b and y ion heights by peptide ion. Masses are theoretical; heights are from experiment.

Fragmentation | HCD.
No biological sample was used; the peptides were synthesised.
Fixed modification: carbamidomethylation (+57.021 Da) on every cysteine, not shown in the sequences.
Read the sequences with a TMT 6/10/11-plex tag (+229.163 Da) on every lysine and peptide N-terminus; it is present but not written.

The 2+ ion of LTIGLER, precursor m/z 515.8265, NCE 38
```
175.119 = 100 "y1+"
304.162 = 4 "y2+"
343.254 = 30 "b1+"
417.246 = 2 "y3+"
444.302 = 33 "b2+"
474.267 = 10 "y4+"
557.386 = 18 "b3+"
587.351 = 11 "y5+"
614.407 = 79 "b4+"
688.399 = 35 "y6+"
727.492 = 35 "b5+"
856.534 = 31 "b6+"
```

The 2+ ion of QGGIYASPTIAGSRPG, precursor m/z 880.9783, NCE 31
```
173.092 = 33 "y2+"
329.193 = 4 "y3+"
358.229 = 100 "b1+"
415.250 = 23 "b2+"
472.272 = 38 "b3+"
473.247 = 13 "y5+"
544.284 = 21 "y6+"
585.356 = 62 "b4+"
657.368 = 8 "y7+"
748.419 = 43 "b5+"
758.416 = 3 "y8+"
794.936 = 77 "b14++"
819.456 = 46 "b6+"
843.462 = 5 "b15++"
855.468 = 38 "y9+"
906.488 = 55 "b7+"
942.500 = 32 "y10+"
1013.537 = 28 "y11+"
1104.589 = 12 "b9+"
1176.601 = 38 "y12+"
1217.673 = 13 "b10+"
1288.710 = 8 "b11+"
1289.685 = 13 "y13+"
1346.706 = 14 "y14+"
1403.728 = 41 "y15+"
```

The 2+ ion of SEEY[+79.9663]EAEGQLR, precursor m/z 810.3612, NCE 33
```
175.119 = 77 "y1+"
288.203 = 21 "y2+"
317.202 = 37 "b1+"
416.262 = 9 "y3+"
446.245 = 41 "b2+"
473.283 = 100 "y4+"
575.287 = 28 "b3+"
602.326 = 12 "y5+"
673.363 = 31 "y6+"
818.317 = 11 "b4+"
947.360 = 24 "b5+"
1018.397 = 19 "b6+"
1045.435 = 10 "y8+"
1147.439 = 32 "b7+"
1174.478 = 9 "y9+"
1204.461 = 9 "b8+"
1332.519 = 14 "b9+"
1445.604 = 13 "b10+"
```

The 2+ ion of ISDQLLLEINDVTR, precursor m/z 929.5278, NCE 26
```
175.119 = 15 "y1+"
276.167 = 5 "y2+"
343.254 = 41 "b1+"
375.235 = 51 "y3+"
430.286 = 11 "b2+"
490.262 = 4 "y4+"
545.313 = 100 "b3+"
604.305 = 9 "y5+"
673.372 = 15 "b4+"
717.389 = 27 "y6+"
786.456 = 23 "b5+"
846.432 = 18 "y7+"
899.540 = 30 "b6+"
959.516 = 19 "y8+"
1012.624 = 19 "b7+"
1072.600 = 16 "y9+"
1141.667 = 22 "b8+"
1185.684 = 8 "y10+"
1254.751 = 7 "b9+"
1313.742 = 46 "y11+"
1368.794 = 2 "b10+"
1428.769 = 5 "y12+"
1483.821 = 18 "b11+"
1515.801 = 24 "y13+"
1582.889 = 4 "b12+"
```

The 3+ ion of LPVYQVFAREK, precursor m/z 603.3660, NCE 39
```
331.213 = 1 "y3++"
343.254 = 72 "b1+"
366.732 = 2 "y4++"
376.276 = 18 "y1+"
440.266 = 2 "y5++"
489.800 = 3 "y6++"
505.318 = 12 "y2+"
539.375 = 22 "b3+"
553.830 = 3 "y7++"
635.361 = 11 "y8++"
652.390 = 2 "b9++"
661.419 = 1 "y3+"
684.896 = 4 "y9++"
702.439 = 9 "b4+"
716.911 = 1 "b10++"
732.457 = 2 "y4+"
733.422 = 100 "y10++"
830.497 = 9 "b5+"
879.525 = 3 "y5+"
929.566 = 3 "b6+"
978.593 = 2 "y6+"
1106.652 = 2 "y7+"
1269.715 = 2 "y8+"
```

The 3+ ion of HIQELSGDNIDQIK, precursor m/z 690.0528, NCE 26
```
304.690 = 4 "b3++"
309.213 = 2 "y3++"
366.726 = 2 "y4++"
367.229 = 5 "b1+"
369.211 = 26 "b4++"
376.276 = 85 "y1+"
423.268 = 1 "y5++"
425.753 = 16 "b5++"
469.269 = 13 "b6++"
480.313 = 8 "b2+"
489.360 = 46 "y2+"
497.780 = 3 "b7++"
555.293 = 39 "b8++"
608.372 = 12 "b3+"
609.830 = 2 "y9++"
612.315 = 88 "b9++"
617.418 = 36 "y3+"
666.372 = 1 "y10++"
668.857 = 54 "b10++"
726.370 = 33 "b11++"
732.445 = 100 "y4+"
737.414 = 17 "b4+"
790.399 = 26 "b12++"
845.529 = 13 "y5+"
846.941 = 7 "b13++"
850.498 = 25 "b5+"
937.530 = 13 "b6+"
959.572 = 4 "y6+"
994.552 = 4 "b7+"
1109.579 = 11 "b8+"
1131.621 = 5 "y8+"
1218.653 = 6 "y9+"
1223.622 = 14 "b9+"
1336.706 = 5 "b10+"
1451.733 = 4 "b11+"
```

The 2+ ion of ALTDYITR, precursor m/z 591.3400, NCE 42
```
175.119 = 49 "y1+"
276.167 = 9 "y2+"
301.207 = 27 "b1+"
389.251 = 4 "y3+"
414.291 = 14 "b2+"
515.339 = 8 "b3+"
552.314 = 59 "y4+"
630.366 = 100 "b4+"
667.341 = 4 "y5+"
768.389 = 6 "y6+"
793.429 = 30 "b5+"
881.473 = 7 "y7+"
906.513 = 4 "b6+"
```

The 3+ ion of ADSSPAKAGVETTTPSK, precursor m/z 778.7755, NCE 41
```
280.684 = 2 "y3++"
301.207 = 14 "b1+"
331.208 = 2 "y4++"
376.276 = 24 "y1+"
416.234 = 52 "b2+"
463.308 = 9 "y2+"
503.266 = 18 "b3+"
558.327 = 29 "b7++"
560.361 = 100 "y3+"
590.298 = 31 "b4+"
593.845 = 16 "b8++"
622.356 = 35 "b9++"
661.408 = 23 "y4+"
671.890 = 16 "b10++"
687.351 = 2 "b5+"
736.411 = 27 "b11++"
758.388 = 12 "b6+"
762.456 = 14 "y5+"
786.935 = 12 "b12++"
788.969 = 4 "y11++"
824.488 = 2 "y12++"
837.459 = 9 "b13++"
863.504 = 18 "y6+"
873.014 = 10 "y13++"
887.983 = 8 "b14++"
916.530 = 5 "y14++"
960.046 = 8 "y15++"
992.546 = 16 "y7+"
1017.560 = 4 "y16++"
1091.615 = 7 "y8+"
1115.646 = 4 "b7+"
1148.636 = 13 "y9+"
1219.673 = 11 "y10+"
1243.705 = 3 "b9+"
1342.773 = 2 "b10+"
1471.816 = 3 "b11+"
1572.863 = 2 "b12+"
```

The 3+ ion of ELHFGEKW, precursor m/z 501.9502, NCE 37
```
205.097 = 8 "y1+"
305.182 = 28 "b3++"
359.213 = 43 "b1+"
378.716 = 3 "b4++"
407.226 = 10 "b5++"
471.748 = 8 "b6++"
472.297 = 100 "b2+"
516.777 = 3 "y6++"
562.355 = 31 "y2+"
573.319 = 2 "y7++"
609.356 = 49 "b3+"
691.398 = 18 "y3+"
748.419 = 55 "y4+"
756.424 = 2 "b4+"
813.446 = 1 "b5+"
895.488 = 19 "y5+"
942.488 = 2 "b6+"
```

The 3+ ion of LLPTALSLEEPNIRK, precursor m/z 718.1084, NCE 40
```
323.234 = 2 "y3++"
343.254 = 100 "b1+"
376.276 = 23 "y1+"
428.782 = 60 "y5++"
456.338 = 62 "b2+"
493.303 = 22 "y6++"
532.377 = 3 "y2+"
553.391 = 2 "b3+"
557.825 = 2 "y7++"
614.367 = 3 "y8++"
645.461 = 1 "y3+"
654.439 = 13 "b4+"
657.883 = 9 "y9++"
714.425 = 7 "y10++"
725.476 = 27 "b5+"
749.943 = 8 "y11++"
800.467 = 10 "y12++"
838.560 = 11 "b6+"
848.993 = 56 "y13++"
856.557 = 33 "y5+"
905.535 = 10 "y14++"
925.592 = 11 "b7+"
985.599 = 14 "y6+"
1038.676 = 4 "b8+"
1114.642 = 17 "y7+"
1167.719 = 6 "b9+"
1227.726 = 11 "y8+"
1296.761 = 6 "b10+"
1314.758 = 26 "y9+"
1427.842 = 10 "y10+"
1498.879 = 5 "y11+"
1599.927 = 2 "y12+"
1696.979 = 7 "y13+"
```

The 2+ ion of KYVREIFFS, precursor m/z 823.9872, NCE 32
```
253.118 = 20 "y2+"
503.334 = 27 "b4++"
567.855 = 48 "b5++"
587.428 = 29 "b1+"
624.397 = 50 "b6++"
697.932 = 100 "b7++"
750.491 = 12 "b2+"
771.466 = 100 "b8++"
798.414 = 9 "y6+"
849.560 = 10 "b3+"
897.483 = 7 "y7+"
1060.546 = 14 "y8+"
```

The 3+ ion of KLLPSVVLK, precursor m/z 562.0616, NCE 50
```
294.218 = 100 "b1++"
294.718 = 19 "y3++"
350.760 = 52 "b2++"
376.276 = 56 "y1+"
407.302 = 42 "b3++"
455.828 = 5 "b4++"
489.360 = 44 "y2+"
499.344 = 21 "b5++"
548.878 = 2 "b6++"
549.378 = 1 "y8++"
587.428 = 51 "b1+"
588.428 = 31 "y3+"
687.497 = 4 "y4+"
700.512 = 19 "b2+"
774.529 = 7 "y5+"
813.596 = 15 "b3+"
871.581 = 9 "y6+"
997.681 = 5 "b5+"
1097.750 = 2 "y8+"
```

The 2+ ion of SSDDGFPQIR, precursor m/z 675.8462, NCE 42
```
175.119 = 69 "y1+"
288.203 = 11 "y2+"
317.202 = 14 "b1+"
404.234 = 6 "b2+"
416.262 = 2 "y3+"
513.314 = 27 "y4+"
519.261 = 33 "b3+"
634.288 = 58 "b4+"
660.383 = 5 "y5+"
691.310 = 72 "b5+"
717.404 = 100 "y6+"
832.431 = 27 "y7+"
838.378 = 52 "b6+"
935.431 = 2 "b7+"
947.458 = 3 "y8+"
1034.490 = 6 "y9+"
1063.489 = 6 "b8+"
```